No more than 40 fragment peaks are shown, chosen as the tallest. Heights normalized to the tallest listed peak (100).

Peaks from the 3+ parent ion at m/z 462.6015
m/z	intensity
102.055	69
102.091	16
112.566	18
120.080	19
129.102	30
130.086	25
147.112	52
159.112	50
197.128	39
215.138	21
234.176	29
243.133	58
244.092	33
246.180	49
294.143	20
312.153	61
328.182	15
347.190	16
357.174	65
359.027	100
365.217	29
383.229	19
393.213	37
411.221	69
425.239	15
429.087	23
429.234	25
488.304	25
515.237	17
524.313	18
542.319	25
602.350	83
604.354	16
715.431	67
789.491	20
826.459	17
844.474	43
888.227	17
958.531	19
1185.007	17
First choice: ELSVLELNELVK, probability 99%
Modified residues: none
Intensity explained: 60%
Organism: Blautia producta
Ions assigned:
102.055	69	a1
102.091	16	n/a
112.566	18	n/a
120.080	19	n/a
129.102	30	y1-H2O
130.086	25	y1-NH3
147.112	52	y1
159.112	50	n/a
197.128	39	n/a
215.138	21	a2
234.176	29	n/a
243.133	58	b2
244.092	33	internal NE
246.180	49	y2
294.143	20	n/a
312.153	61	b3-H2O
328.182	15	n/a
347.190	16	n/a
357.174	65	internal ELN
359.027	100	n/a
365.217	29	n/a
383.229	19	n/a
393.213	37	n/a
411.221	69	b4-H2O
425.239	15	n/a
429.087	23	n/a
429.234	25	b4
488.304	25	y4
515.237	17	n/a
524.313	18	b5-H2O
542.319	25	b5
602.350	83	y5
604.354	16	n/a
715.431	67	y6
789.491	20	n/a
826.459	17	y7-H2O
844.474	43	y7
888.227	17	n/a
958.531	19	n/a
1185.007	17	n/a

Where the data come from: Source species: Blautia producta ATCC 27340 = DSM 2950. Cells were lysed by freeze-thaw in guanidine buffer. Large proteins were depleted by ACN precipitation with NaCl/TFA (acidic) or TEAB (basic). Samples were trypsin-digested for bottom-up C18 nanoLC-MS/MS (Q Exactive Plus, DDA HCD) or run intact by top-down C4 LC-FAIMS-MS/MS (Orbitrap Fusion Lumos). Sample details: strain: DSM 2950; genome: CP039126; material: cells; time: exponential phase; medium: YCFA; extract: low-molecular-weight fraction, basic depletion (ACN/TEAB). Enzyme used for proteolysis: trypsin. MS/MS fragmentation: HCD.